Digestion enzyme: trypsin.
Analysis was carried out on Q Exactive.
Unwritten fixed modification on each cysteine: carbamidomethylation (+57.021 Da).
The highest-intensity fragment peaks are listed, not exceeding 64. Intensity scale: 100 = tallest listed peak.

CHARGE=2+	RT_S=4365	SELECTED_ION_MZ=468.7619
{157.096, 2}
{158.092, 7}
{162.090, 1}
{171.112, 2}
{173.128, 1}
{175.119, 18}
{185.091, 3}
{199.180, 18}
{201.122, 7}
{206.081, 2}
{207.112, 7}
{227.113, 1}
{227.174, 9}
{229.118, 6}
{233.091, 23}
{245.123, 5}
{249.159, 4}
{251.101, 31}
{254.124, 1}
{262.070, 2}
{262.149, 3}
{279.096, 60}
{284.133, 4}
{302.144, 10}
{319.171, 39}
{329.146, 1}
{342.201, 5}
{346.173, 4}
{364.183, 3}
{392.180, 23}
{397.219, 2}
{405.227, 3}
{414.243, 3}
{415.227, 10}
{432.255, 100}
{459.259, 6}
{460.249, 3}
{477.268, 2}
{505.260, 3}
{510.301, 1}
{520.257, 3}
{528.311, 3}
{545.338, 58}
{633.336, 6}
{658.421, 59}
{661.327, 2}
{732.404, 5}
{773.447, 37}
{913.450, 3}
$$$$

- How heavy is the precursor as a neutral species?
  Mass (neutral) 935.509 Da, computed as (m/z − 1.00728) × 2.

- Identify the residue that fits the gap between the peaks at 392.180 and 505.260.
  A gap of 113.080 fits leucine or isoleucine (L/I), residue mass 113.084.

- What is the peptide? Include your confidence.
  YDLILGSR (99%)

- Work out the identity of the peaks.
  158.092 y(1)-NH3, 171.112 int. LG, 175.119 y(1), 199.180 int. LI-CO, 201.122 int. DL-CO, 227.174 int. LI, 229.118 int. DL, 245.123 y(2)-NH3, 251.101 a(2), 262.149 y(2), 279.096 b(2), 302.144 y(3)-NH3, 319.171 y(3), 342.201 int. DLI, 364.183 a(3), 392.180 b(3), 414.243 y(4)-H2O, 415.227 y(4)-NH3, 432.255 y(4), 460.249 precursor-NH3++, 477.268 a(4), 505.260 b(4), 528.311 y(5)-NH3, 545.338 y(5), 658.421 y(6), 773.447 y(7)